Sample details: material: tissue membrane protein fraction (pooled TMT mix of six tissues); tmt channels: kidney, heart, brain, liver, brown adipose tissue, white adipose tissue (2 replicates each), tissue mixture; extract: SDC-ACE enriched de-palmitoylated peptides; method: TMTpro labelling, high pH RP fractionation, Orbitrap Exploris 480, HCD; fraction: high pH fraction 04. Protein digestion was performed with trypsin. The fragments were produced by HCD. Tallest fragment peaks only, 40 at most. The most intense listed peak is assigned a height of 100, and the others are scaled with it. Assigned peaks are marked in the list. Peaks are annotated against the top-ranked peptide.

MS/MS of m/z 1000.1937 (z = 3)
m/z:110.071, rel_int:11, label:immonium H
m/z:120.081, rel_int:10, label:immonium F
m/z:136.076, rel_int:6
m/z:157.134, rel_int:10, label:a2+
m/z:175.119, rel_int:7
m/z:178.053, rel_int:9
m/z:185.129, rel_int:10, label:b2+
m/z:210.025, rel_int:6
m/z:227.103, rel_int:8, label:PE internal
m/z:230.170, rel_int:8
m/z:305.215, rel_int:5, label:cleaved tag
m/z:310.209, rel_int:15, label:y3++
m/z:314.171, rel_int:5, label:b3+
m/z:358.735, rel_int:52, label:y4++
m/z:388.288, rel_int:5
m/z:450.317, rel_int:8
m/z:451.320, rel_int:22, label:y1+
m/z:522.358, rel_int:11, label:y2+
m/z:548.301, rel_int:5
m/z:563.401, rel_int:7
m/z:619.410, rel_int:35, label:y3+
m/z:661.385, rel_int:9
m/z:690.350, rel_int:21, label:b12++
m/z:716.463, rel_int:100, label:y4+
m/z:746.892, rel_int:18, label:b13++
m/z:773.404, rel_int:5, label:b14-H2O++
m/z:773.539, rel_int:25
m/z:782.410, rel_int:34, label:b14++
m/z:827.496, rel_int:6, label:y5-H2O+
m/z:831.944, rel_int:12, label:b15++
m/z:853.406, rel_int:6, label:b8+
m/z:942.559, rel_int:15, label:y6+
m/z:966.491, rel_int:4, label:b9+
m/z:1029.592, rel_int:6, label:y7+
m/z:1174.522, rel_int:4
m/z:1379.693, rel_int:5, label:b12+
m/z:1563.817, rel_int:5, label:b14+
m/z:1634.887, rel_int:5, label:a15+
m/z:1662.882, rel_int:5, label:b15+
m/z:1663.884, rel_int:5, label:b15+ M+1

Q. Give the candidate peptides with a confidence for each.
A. ALEATTEHIRQELAVFC[Carbamidomethyl]SPEPPAK[TMTpro]
Chance of being right: 99%

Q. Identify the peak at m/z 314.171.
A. Identity of m/z 314.171: b3+ - the first 3 residues (ALE), charge 1+.